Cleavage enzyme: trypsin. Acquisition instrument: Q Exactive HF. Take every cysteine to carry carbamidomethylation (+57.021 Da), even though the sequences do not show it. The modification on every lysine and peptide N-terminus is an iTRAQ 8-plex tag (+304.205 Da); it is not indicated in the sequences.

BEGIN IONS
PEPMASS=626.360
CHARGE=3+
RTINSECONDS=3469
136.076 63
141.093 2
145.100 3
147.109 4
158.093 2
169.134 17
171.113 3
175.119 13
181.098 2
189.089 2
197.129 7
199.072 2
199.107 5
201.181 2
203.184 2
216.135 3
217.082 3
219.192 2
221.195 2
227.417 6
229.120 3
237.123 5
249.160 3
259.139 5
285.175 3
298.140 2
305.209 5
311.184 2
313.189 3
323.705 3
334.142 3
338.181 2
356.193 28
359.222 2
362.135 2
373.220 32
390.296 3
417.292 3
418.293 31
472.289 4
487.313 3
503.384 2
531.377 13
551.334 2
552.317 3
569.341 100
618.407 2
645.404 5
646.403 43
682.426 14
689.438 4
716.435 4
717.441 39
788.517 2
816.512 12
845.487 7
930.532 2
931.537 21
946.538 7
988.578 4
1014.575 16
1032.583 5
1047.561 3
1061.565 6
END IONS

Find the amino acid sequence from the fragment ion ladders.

The neutral mass is 1876.058 Da for the 3+ precursor at m/z 626.360.

The y ladder begins at 19.018 (water plus a proton) and is read from the C-terminus:
y1 175.119: +156.101 = R
y3 373.220: +198.101 = possibly P + T (order not shown)
y4 472.289: +99.069 = V
y5 569.341: +97.052 = P
y6 682.426: +113.085 = L/I
y7 845.487: +163.061 = Y
y8 946.538: +101.051 = T
y9 1061.565: +115.027 = D
Interval from the last y ion to the full peptide (MH+): 815.50 = an open gap

Stepping through the b ions from the N-terminus, beginning from a proton (1.007):
b1 418.293: +417.286 = L/I with the terminal +304.21
b2 531.377: +113.084 = L/I
b3 646.403: +115.026 = D
b4 717.441: +71.038 = A
b5 816.512: +99.071 = V
b6 931.537: +115.025 = D
b7 1032.583: +101.046 = T

Combined: LLDAVDTYLPV(198.101 Da)R. These steps give only the mass of each gap. L stands for leucine or isoleucine, which have the same mass.

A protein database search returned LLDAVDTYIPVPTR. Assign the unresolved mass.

- PT: calculated 198.100, observed 198.101
Its calculated mass is 1876.061 Da, and the precursor gives 1876.058.

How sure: 99%
Labelled peaks: y5 = 569.341, immonium Y = 136.076, b3 = 646.403, b4 = 717.441, y3 = 373.220, b1 = 418.293, y3-NH3 = 356.193, b6 = 931.537, int(PV-CO) = 169.134, b7-H2O = 1014.575, y6 = 682.426, y1 = 175.119, b2 = 531.377, b5 = 816.512, int(PV) = 197.129, y8 = 946.538, y7 = 845.487, y9 = 1061.565, b7 = 1032.583, int(PT) = 199.107, y2-NH3 = 259.139, y4 = 472.289, int(DT) = 217.082, a1 = 390.296, y5-NH3 = 552.317, y5++ = 285.175, int(AV) = 171.113, int(LD) = 229.120, a3 = 618.407, a5 = 788.517, int(DT-H2O) = 199.072, y5-H2O = 551.334, a2 = 503.384, y1-NH3 = 158.093, int(DT-CO) = 189.089, int(PT-H2O) = 181.098